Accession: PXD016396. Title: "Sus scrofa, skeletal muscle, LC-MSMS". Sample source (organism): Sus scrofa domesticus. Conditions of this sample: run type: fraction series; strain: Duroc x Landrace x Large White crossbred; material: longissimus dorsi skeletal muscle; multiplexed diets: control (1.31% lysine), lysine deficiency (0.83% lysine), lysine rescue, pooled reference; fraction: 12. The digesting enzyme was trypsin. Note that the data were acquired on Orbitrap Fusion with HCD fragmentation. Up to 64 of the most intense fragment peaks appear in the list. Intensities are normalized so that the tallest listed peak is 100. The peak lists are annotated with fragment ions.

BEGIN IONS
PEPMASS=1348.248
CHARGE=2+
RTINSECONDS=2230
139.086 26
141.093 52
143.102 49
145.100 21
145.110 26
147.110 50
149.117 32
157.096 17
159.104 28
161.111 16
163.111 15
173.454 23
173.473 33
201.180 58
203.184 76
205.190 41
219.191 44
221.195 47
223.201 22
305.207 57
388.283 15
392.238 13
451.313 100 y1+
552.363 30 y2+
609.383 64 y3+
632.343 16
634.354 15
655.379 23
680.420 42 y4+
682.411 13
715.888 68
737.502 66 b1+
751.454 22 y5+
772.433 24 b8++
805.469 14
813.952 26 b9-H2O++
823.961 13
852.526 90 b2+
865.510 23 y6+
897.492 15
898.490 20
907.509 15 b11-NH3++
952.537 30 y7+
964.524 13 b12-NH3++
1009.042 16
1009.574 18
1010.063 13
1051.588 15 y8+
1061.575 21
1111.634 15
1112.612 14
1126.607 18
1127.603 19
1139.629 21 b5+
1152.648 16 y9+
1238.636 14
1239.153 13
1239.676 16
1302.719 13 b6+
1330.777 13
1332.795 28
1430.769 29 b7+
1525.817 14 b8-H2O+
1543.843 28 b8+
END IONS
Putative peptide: (+304.21)-K(+304.21)DTGEYQITVSNAAGTK(+304.21) (prob. 99%)
Molecular formula: C96[13C]21H195N30[15N]3O38
Monoisotopic mass: 2694.4956 Da
Intensity explained: 37%
Bonds covered: 14 of 16
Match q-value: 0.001
Observed mass: 2694.481 Da